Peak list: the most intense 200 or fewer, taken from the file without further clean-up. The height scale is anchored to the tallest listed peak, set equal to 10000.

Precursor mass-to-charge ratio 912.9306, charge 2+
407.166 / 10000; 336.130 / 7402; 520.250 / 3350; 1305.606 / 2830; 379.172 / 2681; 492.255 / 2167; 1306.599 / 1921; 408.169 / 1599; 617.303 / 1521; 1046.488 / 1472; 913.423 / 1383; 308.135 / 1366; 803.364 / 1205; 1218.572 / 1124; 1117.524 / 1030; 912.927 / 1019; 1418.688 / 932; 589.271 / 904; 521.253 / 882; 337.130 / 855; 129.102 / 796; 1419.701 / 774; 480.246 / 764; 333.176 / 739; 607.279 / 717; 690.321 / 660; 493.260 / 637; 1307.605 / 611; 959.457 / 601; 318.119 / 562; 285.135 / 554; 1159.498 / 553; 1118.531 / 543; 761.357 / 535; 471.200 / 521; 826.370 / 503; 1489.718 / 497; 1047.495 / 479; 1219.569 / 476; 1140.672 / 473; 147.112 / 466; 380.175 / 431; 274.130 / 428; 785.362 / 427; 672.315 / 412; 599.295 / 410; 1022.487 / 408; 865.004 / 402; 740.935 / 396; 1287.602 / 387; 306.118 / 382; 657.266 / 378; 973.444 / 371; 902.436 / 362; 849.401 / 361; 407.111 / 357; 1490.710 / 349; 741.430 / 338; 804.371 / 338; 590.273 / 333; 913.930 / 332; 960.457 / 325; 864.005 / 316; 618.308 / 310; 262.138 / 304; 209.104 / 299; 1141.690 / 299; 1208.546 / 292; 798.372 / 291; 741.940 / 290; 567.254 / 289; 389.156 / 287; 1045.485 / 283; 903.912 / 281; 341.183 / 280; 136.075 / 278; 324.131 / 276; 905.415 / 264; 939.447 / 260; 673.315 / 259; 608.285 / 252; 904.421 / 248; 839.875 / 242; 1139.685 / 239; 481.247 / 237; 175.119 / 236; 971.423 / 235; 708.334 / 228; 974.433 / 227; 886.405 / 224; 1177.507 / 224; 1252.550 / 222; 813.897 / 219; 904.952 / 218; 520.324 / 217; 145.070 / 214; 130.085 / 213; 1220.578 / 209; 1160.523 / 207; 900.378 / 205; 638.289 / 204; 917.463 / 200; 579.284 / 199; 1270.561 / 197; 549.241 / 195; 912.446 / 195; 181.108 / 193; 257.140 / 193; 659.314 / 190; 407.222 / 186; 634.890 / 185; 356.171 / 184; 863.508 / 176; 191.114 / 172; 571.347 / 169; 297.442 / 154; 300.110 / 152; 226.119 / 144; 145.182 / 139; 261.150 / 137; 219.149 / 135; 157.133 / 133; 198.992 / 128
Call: (-17.03)-QSHAISTASGVGEHFADK
Estimated probability: 0.99
Lower-ranked matches: none close
Modified residues: cyclisation to pyroglutamate on the N-terminus
Elemental formula: C78H117N23O28
Theoretical neutral mass: 1823.8438 Da
Error: +1.5 ppm
Matched intensity: 82%
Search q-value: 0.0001
Protein match: UDP-N-acetylmuramoyl-tripeptide--D-alanyl-D-alanine ligase (murF, P11880)
Peak identities:
- 407.166: b4
- 336.130: b3
- 520.250: b5
- 1305.606: y13
- 379.172: a4
- 492.255: a5
- 1306.599: y13 13C
- 408.169: b4 13C
- 617.303: y5
- 1046.488: y10
- 913.423: prec++ 13C
- 308.135: a3
- 803.364: y7
- 1218.572: y12
- 1117.524: y11
- 912.927: prec++
- 1418.688: y14
- 589.271: b6-H2O
- 521.253: b5 13C
- 337.130: b3 13C
- 129.102: y1-H2O
- 1419.701: y14 13C
- 480.246: y4
- 333.176: y3
- 607.279: b6
- 690.321: b7-H2O
- 493.260: a5 13C
- 1307.605: y13 13C2
- 959.457: y9
- 318.119: b3-H2O
- 285.135: int HF
- 1118.531: y11 13C
- 761.357: b8-H2O
- 471.200: int GEHF
- 1489.718: y15
- 1047.495: y10 13C
- 1219.569: y12 13C
- 147.112: y1
- 380.175: a4 13C
- 785.362: y7-H2O
- 599.295: y5-H2O
- 1022.487: b11
- 1287.602: y13-H2O
- 306.118: int GEH-H2O
- 902.436: y8
- 1490.710: y15 13C
- 804.371: y7 13C
- 590.273: b6-H2O 13C
- 913.930: prec++ 13C2
- 960.457: y9 13C
- 618.308: y5 13C
- 262.138: y2
- 209.104: int HA
- 1208.546: b13
- 389.156: b4-H2O
- 324.131: int GEH
- 905.415: b10-H2O
- 608.285: b6 13C
- 839.875: b17++
- 481.247: y4 13C
- 708.334: b7
- 813.897: y16++
- 130.085: y1-NH3
- 1220.578: y12 13C2
- 579.284: a6
- 181.108: int HA-CO
- 257.140: int HF-CO
- 356.171: int HFA

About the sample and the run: Sampled organism(s): Escherichia coli. Protein digestion was performed with trypsin. Data were collected with HCD fragmentation on Q Exactive.